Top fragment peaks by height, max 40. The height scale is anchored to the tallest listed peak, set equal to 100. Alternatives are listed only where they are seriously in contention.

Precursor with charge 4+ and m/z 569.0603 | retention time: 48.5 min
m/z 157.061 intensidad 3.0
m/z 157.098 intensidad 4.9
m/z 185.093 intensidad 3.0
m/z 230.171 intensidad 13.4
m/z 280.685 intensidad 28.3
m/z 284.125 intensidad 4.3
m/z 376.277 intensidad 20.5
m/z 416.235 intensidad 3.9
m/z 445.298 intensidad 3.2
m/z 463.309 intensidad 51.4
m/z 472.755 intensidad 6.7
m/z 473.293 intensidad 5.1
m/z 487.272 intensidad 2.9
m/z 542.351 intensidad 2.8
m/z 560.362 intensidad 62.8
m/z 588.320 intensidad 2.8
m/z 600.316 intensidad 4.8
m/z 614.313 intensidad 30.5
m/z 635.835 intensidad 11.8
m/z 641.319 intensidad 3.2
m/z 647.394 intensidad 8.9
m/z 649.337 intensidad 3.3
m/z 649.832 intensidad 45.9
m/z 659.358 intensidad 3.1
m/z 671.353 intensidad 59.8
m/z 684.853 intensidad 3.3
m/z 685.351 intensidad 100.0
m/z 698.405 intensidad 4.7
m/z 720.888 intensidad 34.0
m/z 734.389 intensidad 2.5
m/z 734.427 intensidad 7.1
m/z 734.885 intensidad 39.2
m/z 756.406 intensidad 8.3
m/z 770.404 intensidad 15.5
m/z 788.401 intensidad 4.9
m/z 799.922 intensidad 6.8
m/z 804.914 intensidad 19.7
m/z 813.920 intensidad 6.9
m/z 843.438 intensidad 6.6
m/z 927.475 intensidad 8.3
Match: [TMT6plex]-GEATAERPGEAAVASSPSK[TMT6plex], probability 99%
Precursor error: +2.5 ppm
Bonds covered: 15 of 18
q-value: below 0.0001
Source protein: Myristoylated alanine-rich C-kinase substrate (Marcks, P26645)
Organism: Mus musculus
Measured neutral mass: 2272.212 Da
Peak identities:
m/z 157.061 intensidad 3.0 (unassigned)
m/z 157.098 intensidad 4.9 (SP-CO internal)
m/z 185.093 intensidad 3.0 (SP internal)
m/z 230.171 intensidad 13.4 (intact tag)
m/z 280.685 intensidad 28.3 (y(3)++)
m/z 284.125 intensidad 4.3 (PGE internal)
m/z 376.277 intensidad 20.5 (y(1))
m/z 416.235 intensidad 3.9 (b(2))
m/z 445.298 intensidad 3.2 (y(2)-H2O)
m/z 463.309 intensidad 51.4 (y(2))
m/z 472.755 intensidad 6.7 (b(7)++)
m/z 473.293 intensidad 5.1 (unassigned)
m/z 487.272 intensidad 2.9 (b(3))
m/z 542.351 intensidad 2.8 (y(3)-H2O)
m/z 560.362 intensidad 62.8 (y(3))
m/z 588.320 intensidad 2.8 (b(4))
m/z 600.316 intensidad 4.8 (unassigned)
m/z 614.313 intensidad 30.5 (b(10)++)
m/z 635.835 intensidad 11.8 (unassigned)
m/z 641.319 intensidad 3.2 (b(11)-NH3++)
m/z 647.394 intensidad 8.9 (y(4))
m/z 649.337 intensidad 3.3 (unassigned)
m/z 649.832 intensidad 45.9 (b(11)++)
m/z 659.358 intensidad 3.1 (b(5))
m/z 671.353 intensidad 59.8 (unassigned)
m/z 684.853 intensidad 3.3 (unassigned)
m/z 685.351 intensidad 100.0 (b(12)++)
m/z 698.405 intensidad 4.7 (unassigned)
m/z 720.888 intensidad 34.0 (unassigned)
m/z 734.389 intensidad 2.5 (unassigned)
m/z 734.427 intensidad 7.1 (y(5))
m/z 734.885 intensidad 39.2 (b(13)++)
m/z 756.406 intensidad 8.3 (unassigned)
m/z 770.404 intensidad 15.5 (b(14)++)
m/z 788.401 intensidad 4.9 (b(6))
m/z 799.922 intensidad 6.8 (unassigned)
m/z 804.914 intensidad 19.7 (b(15)-H2O++)
m/z 813.920 intensidad 6.9 (b(15)++)
m/z 843.438 intensidad 6.6 (unassigned)
m/z 927.475 intensidad 8.3 (b(7)-NH3)

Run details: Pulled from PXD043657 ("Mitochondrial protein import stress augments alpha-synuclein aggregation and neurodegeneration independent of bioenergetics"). Sample source (organism): Mus musculus. For digestion, trypsin was used. Acquisition was done on Orbitrap Fusion Lumos.